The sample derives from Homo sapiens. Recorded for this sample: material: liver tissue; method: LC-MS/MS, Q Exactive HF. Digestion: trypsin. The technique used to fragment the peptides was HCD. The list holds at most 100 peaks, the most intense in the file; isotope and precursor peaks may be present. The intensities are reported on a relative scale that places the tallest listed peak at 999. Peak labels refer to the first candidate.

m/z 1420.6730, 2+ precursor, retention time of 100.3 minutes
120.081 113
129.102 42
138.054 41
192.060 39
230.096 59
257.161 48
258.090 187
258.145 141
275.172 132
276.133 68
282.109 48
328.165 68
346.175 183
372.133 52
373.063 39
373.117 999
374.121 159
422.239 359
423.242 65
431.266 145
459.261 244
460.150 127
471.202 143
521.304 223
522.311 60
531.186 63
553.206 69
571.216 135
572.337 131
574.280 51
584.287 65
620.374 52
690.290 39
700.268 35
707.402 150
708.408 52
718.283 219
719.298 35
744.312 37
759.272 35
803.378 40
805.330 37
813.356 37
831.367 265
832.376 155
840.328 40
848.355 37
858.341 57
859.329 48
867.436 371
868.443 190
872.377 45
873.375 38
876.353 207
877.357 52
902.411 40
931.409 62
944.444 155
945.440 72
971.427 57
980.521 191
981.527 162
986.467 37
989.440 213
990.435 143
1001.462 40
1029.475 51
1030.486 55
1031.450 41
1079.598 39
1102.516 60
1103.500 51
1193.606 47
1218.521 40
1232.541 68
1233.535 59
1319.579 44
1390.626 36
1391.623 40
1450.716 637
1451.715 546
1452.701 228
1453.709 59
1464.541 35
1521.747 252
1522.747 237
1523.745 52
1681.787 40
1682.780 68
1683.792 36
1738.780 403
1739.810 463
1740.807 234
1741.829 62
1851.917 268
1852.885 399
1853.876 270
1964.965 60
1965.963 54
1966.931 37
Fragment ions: {"275.17": "y2 +QK", "422.24": "y3 +F", "521.30": "y4 +V", "620.37": "y5 +V", "707.40": "y6 +S", "867.44": "y7 +C[Carbamidomethyl]", "980.52": "y8 +I", "1079.60": "y9 +V", "1450.72": "y12 +PC[Carbamidomethyl]N", "1521.75": "y13 +A", "1681.79": "y14 +C[Carbamidomethyl]", "1738.78": "y15 +G", "1851.92": "y16 +L", "1964.97": "y17 +I", "531.19": "b5", "876.35": "b8 +PTF", "989.44": "b9 +I", "1102.52": "b10 +L", "1319.58": "b12 +GC[Carbamidomethyl]", "1390.63": "b13 +A", "129.10": "y1-H2O", "257.16": "y2-H2O", "258.15": "y2-NH3", "858.34": "b8-H2O", "971.43": "b9-H2O", "848.36": "a8", "230.10": "int(PC[Carbamidomethyl]-CO)", "258.09": "int(PC[Carbamidomethyl])", "276.13": "int(FQ)", "328.17": "int(PTF-H2O)", "346.18": "int(PTF)", "372.13": "int(PC[Carbamidomethyl]N)", "373.12": "int(PC[Carbamidomethyl]D)", "431.27": "int(FILG)", "459.26": "int(PTFI)", "460.15": "int(SPC[Carbamidomethyl]D)", "471.20": "int(PC[Carbamidomethyl]NV)", "571.22": "int(PC[Carbamidomethyl]DPT)", "584.29": "int(PC[Carbamidomethyl]NVI)", "718.28": "int(PC[Carbamidomethyl]DPTF)", "744.31": "int(PC[Carbamidomethyl]NVIC[Carbamidomethyl])", "120.08": "immonium F", "374.12": "int(PC[Carbamidomethyl]D)+i", "423.24": "y3+i", "522.31": "y4+i", "708.41": "y6+i", "868.44": "y7+i", "877.36": "b8+i", "981.53": "y8+i", "990.44": "b9+i", "1391.62": "b13+i", "1451.72": "y12+i", "1522.75": "y13+i", "1523.75": "y13+2i", "1682.78": "y14+i", "1683.79": "y14+2i", "1965.96": "y17+i"}
Call: ASPC[Carbamidomethyl]DPTFILGC[Carbamidomethyl]APC[Carbamidomethyl]NVIC[Carbamidomethyl]SVVFQK
Match confidence: almost certain
Elemental formula: C123H194N32O37S4
Precursor error: +5.2 ppm
Share of listed intensity explained: 70%
Organism: Homo sapiens
Order not shown by the fragments: A1-D5, P6-F8, P14-N16, Q24-K25